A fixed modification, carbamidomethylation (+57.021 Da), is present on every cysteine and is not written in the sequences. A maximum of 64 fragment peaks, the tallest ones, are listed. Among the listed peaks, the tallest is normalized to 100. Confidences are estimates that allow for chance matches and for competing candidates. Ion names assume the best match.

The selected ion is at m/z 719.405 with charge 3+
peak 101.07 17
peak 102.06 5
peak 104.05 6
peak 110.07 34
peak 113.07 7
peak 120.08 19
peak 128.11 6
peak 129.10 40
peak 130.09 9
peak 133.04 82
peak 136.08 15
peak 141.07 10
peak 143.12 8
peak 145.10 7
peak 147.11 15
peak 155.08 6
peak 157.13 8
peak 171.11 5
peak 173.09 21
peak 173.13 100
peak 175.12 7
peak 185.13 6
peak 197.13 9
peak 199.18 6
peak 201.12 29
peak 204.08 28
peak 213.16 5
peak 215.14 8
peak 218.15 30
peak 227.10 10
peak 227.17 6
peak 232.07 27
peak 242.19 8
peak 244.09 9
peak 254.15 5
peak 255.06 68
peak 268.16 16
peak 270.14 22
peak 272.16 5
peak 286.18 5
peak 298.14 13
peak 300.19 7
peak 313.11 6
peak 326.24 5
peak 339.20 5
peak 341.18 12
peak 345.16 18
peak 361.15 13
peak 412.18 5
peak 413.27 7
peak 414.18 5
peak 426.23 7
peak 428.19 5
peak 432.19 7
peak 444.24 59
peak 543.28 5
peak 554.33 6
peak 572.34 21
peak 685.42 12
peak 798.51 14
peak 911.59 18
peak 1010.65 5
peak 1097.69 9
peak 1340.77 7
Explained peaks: 173.13 = a2; 133.04 = imm C(cam); 444.24 = y4; 129.10 = y1-H2O; 218.15 = y2; 201.12 = b2; 572.34 = y5; 345.16 = int LCA; 911.59 = y8; 101.07 = imm Q; 268.16 = int ALT-H2O; 147.11 = y1; 798.51 = y7; 361.15 = b3; 298.14 = int PEA; 685.42 = y6; 1097.69 = y10; 130.09 = y1-NH3; 432.19 = b4; 1340.77 = y12; 300.19 = int SVL; 426.23 = y4-H2O; 413.27 = int SVLL; 554.33 = y5-H2O; 1010.65 = y9; 102.06 = imm E; 254.15 = int TAV-H2O; 326.24 = int VLL; 286.18 = int ALT; 272.16 = int TAV; 414.18 = b4-H2O
Possible sequences:
1. SLCALTAVDQSVLLLKPEAK (prob. 99%)
Modified residues: only the fixed ones | Explained intensity: 59% | Bond coverage: 13 of 19 | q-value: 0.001 | Observed mass: 2155.193 Da | Cleavage: one end was not made by the enzyme

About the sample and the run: Biological source: Rattus norvegicus. Proteins were cut into peptides with trypsin.